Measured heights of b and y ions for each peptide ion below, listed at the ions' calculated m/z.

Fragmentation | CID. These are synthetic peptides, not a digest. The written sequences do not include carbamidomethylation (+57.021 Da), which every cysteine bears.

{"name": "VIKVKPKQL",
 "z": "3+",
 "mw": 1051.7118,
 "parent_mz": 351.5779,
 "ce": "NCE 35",
 "x": [132.102, 213.160, 220.665, 243.158, 260.160, 284.713, 333.239, 341.255, 356.739, 397.287, 420.787, 440.323, 461.316, 477.329, 485.308, 568.418, 613.403, 712.472],
 "int": [2, 9, 1, 11, 2, 5, 2, 2, 5, 9, 100, 4, 14, 46, 12, 1, 2, 4],
 "label": ["y(1)", "b(2)", "b(4)++", "y(4)++", "y(2)", "b(5)++", "b(6)++", "b(3)", "y(6)++", "b(7)++", "y(7)++", "b(4)", "b(8)++", "y(8)++", "y(4)", "b(5)", "y(5)", "y(6)"]}

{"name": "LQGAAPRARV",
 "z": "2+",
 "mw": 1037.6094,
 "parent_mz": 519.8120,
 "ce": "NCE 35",
 "x": [242.150, 274.187, 299.171, 299.693, 335.211, 345.224, 347.703, 370.208, 383.222, 399.241, 441.246, 461.272, 463.270, 501.326, 538.298, 598.378, 669.415, 694.399, 740.453, 765.437, 797.474, 921.538],
 "int": [9, 4, 17, 7, 8, 13, 5, 25, 3, 14, 21, 100, 18, 52, 5, 19, 13, 17, 4, 11, 8, 2],
 "label": ["b(2)", "y(2)", "b(3)", "y(5)++", "y(6)++", "y(3)", "b(7)++", "b(4)", "b(8)++", "y(8)++", "b(5)", "b(9)++", "y(9)++", "y(4)", "b(6)", "y(5)", "y(6)", "b(7)", "y(7)", "b(8)", "y(8)", "b(9)"]}

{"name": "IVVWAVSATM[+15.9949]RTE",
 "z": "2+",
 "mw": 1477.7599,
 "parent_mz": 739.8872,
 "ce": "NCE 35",
 "x": [213.160, 249.108, 312.228, 405.209, 406.184, 455.719, 498.307, 552.245, 569.345, 584.277, 615.837, 633.811, 653.292, 666.361, 668.413, 683.345, 724.329, 755.445, 811.361, 826.482, 910.430, 927.530, 981.467, 1074.565, 1167.546, 1230.666, 1266.615, 1331.714],
 "int": [1, 3, 4, 11, 3, 1, 7, 16, 24, 9, 23, 13, 46, 100, 48, 5, 21, 8, 76, 13, 35, 7, 20, 5, 16, 12, 6, 2],
 "label": ["b(2)", "y(2)", "b(3)", "y(3)", "y(7)++", "y(8)++", "b(4)", "y(4)", "b(5)", "y(10)++", "b(11)++", "y(11)++", "y(5)", "b(12)++", "b(6)", "y(12)++", "y(6)", "b(7)", "y(7)", "b(8)", "y(8)", "b(9)", "y(9)", "b(10)", "y(10)", "b(11)", "y(11)", "b(12)"]}

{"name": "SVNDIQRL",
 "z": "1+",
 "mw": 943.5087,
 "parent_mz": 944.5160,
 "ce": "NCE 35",
 "x": [288.203, 416.262, 529.346, 644.373, 657.320, 758.416, 813.421, 857.484],
 "int": [1, 33, 100, 7, 2, 3, 33, 2],
 "label": ["y(2)", "y(3)", "y(4)", "y(5)", "b(6)", "y(6)", "b(7)", "y(7)"]}

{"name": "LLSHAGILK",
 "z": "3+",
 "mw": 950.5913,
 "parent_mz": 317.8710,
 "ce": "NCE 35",
 "x": [226.137, 227.175, 261.655, 363.219, 419.761, 430.302, 501.340],
 "int": [2, 12, 1, 100, 37, 2, 3],
 "label": ["b(4)++", "b(2)", "b(5)++", "y(7)++", "y(8)++", "y(4)", "y(5)"]}

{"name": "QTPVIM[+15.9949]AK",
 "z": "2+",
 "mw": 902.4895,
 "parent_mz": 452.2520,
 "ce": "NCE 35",
 "x": [230.114, 337.699, 365.185, 478.269, 674.391],
 "int": [20, 100, 52, 24, 60],
 "label": ["b(2)", "y(6)++", "y(3)", "y(4)", "y(6)"]}

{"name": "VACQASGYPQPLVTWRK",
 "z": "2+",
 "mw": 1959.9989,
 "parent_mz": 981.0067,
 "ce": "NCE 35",
 "x": [459.202, 489.293, 530.239, 590.341, 617.271, 672.875, 674.293, 689.409, 751.909, 802.493, 815.939, 837.356, 895.954, 899.546, 907.954, 931.473, 934.409, 1027.605, 1062.467, 1124.657, 1272.604, 1287.721, 1344.742, 1371.673, 1431.774, 1472.720, 1502.811, 1630.870, 1814.901],
 "int": [2, 4, 3, 28, 2, 2, 3, 11, 1, 5, 4, 16, 20, 39, 4, 5, 3, 3, 8, 100, 4, 11, 18, 9, 20, 2, 11, 2, 1],
 "label": ["b(4)", "y(3)", "b(5)", "y(4)", "b(6)", "y(11)++", "b(7)", "y(5)", "y(13)++", "y(6)", "y(14)++", "b(8)", "y(15)++", "y(7)", "b(16)++", "y(16)++", "b(9)", "y(8)", "b(10)", "y(9)", "b(12)", "y(10)", "y(11)", "b(13)", "y(12)", "b(14)", "y(13)", "y(14)", "b(16)"]}

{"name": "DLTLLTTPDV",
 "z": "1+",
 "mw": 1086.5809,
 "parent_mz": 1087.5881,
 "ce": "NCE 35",
 "x": [330.166, 431.214, 443.250, 532.261, 556.334, 645.345, 657.382, 758.429, 855.482, 859.477, 970.509],
 "int": [7, 11, 7, 7, 29, 21, 18, 100, 4, 7, 25],
 "label": ["y(3)", "y(4)", "b(4)", "y(5)", "b(5)", "y(6)", "b(6)", "y(7)", "b(8)", "y(8)", "b(9)"]}

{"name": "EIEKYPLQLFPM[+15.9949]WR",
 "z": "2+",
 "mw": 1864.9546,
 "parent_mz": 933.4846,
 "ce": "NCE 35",
 "x": [372.177, 500.271, 501.269, 605.286, 663.335, 683.852, 747.900, 752.355, 753.389, 812.421, 865.439, 868.963, 873.472, 993.497, 1001.530, 1106.582, 1114.614, 1203.634, 1261.683, 1366.698],
 "int": [3, 8, 1, 20, 23, 7, 15, 16, 7, 11, 10, 5, 3, 6, 4, 3, 5, 100, 12, 25],
 "label": ["b(3)", "b(4)", "b(8)++", "y(4)", "b(5)", "y(10)++", "y(11)++", "y(5)", "b(12)++", "y(12)++", "y(6)", "y(13)++", "b(7)", "y(7)", "b(8)", "y(8)", "b(9)", "y(9)", "b(10)", "y(10)"]}

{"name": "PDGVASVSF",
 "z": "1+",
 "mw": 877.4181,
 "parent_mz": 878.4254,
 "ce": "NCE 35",
 "x": [270.108, 369.177, 439.219, 440.214, 510.256, 527.246, 609.324, 626.314, 666.346, 713.346],
 "int": [24, 40, 4, 87, 20, 51, 11, 100, 7, 56],
 "label": ["b(3)", "b(4)", "y(4)", "b(5)", "y(5)", "b(6)", "y(6)", "b(7)", "y(7)", "b(8)"]}

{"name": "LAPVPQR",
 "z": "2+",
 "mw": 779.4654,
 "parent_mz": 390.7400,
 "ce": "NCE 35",
 "x": [175.119, 185.128, 298.679, 334.198, 381.250, 400.230, 596.352],
 "int": [1, 7, 100, 1, 4, 7, 19],
 "label": ["y(1)", "b(2)", "y(5)++", "y(6)++", "b(4)", "y(3)", "y(5)"]}